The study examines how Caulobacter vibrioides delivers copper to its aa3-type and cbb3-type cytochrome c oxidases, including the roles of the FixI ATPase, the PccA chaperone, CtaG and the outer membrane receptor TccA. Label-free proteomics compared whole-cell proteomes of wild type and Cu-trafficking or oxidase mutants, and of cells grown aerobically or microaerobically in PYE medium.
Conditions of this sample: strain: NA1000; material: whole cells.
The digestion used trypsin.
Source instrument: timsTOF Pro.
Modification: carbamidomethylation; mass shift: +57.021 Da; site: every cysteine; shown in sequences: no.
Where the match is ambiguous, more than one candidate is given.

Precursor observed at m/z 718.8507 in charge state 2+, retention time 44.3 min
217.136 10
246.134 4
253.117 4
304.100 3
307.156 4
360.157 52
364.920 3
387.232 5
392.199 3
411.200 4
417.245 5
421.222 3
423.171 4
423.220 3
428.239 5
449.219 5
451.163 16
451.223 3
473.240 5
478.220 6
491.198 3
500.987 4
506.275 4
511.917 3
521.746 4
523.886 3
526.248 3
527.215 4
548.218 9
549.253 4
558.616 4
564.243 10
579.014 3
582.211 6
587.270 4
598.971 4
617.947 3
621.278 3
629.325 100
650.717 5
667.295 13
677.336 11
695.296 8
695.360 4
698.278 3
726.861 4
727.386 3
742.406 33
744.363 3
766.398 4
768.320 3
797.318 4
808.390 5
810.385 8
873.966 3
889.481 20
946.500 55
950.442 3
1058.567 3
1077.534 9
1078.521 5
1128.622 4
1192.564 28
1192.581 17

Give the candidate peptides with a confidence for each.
{"MLDMGFIPDIER": "99%"}

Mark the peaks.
[(417.25, "y3 +IER"), (629.33, "y5 +PD"), (742.41, "y6 +I"), (889.48, "y7 +F"), (946.50, "y8 +G"), (1077.53, "y9 +M"), (1192.56, "y10 +D"), (360.16, "b3 +MLD"), (491.20, "b4 +M"), (548.22, "b5 +G"), (695.30, "b6 +F"), (217.14, "a2"), (667.30, "a6"), (449.22, "int(MGFI)"), (451.16, "int(DMGF)"), (473.24, "int(FIPD)")]

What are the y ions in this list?
y3, y5, y6, y7, y8, y9 and y10.

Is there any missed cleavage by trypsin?
The peptide contains none.

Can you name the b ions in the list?
b3, b4, b5 and b6.